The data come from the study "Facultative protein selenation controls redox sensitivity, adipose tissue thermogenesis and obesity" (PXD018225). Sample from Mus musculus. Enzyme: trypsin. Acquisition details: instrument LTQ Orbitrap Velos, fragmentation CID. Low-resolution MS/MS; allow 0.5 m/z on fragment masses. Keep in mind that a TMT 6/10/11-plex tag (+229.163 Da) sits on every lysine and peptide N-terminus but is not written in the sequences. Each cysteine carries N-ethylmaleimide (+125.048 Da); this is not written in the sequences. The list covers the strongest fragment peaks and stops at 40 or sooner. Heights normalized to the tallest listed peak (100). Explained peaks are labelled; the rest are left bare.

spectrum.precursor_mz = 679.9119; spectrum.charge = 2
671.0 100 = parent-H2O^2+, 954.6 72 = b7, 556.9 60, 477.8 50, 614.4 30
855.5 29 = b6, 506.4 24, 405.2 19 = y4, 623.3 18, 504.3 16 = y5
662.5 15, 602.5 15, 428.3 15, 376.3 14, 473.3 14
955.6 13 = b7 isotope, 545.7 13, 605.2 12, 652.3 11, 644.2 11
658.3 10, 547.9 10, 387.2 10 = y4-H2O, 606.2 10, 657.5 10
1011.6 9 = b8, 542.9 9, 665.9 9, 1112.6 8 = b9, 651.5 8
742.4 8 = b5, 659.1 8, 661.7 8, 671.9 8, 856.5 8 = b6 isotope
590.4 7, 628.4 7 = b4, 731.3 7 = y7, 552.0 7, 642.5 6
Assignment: TALLNLVGTDL, 99%
Modifications: only the fixed ones; Elemental formula: C58[13C]4H108N13[15N]O19; Monoisotopic mass: 1357.8020 Da; Mass error: +5.4 ppm; Share of listed intensity explained: 43%; Protein's organism: Mus musculus; Observed mass: 1357.809 Da; Residues the ladder does not order: T1-L4, D10-L11